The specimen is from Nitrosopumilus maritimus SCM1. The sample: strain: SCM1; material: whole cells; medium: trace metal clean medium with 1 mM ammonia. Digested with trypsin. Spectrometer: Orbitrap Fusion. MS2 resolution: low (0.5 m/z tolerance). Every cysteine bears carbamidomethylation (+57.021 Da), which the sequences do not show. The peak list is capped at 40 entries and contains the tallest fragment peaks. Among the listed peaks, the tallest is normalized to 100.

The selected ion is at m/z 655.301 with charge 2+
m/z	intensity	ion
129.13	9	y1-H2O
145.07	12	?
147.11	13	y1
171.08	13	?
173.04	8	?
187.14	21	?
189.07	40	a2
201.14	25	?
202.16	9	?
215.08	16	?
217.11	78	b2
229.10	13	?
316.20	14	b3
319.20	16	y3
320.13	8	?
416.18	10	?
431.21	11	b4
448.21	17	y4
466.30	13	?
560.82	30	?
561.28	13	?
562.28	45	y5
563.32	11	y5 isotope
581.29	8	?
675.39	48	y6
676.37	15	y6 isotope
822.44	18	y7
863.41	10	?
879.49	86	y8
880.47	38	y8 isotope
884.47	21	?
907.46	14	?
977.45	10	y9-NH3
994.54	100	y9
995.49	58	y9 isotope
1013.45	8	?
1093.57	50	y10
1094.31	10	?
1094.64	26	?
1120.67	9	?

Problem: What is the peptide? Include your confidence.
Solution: TDVDGFINEGDK (firm)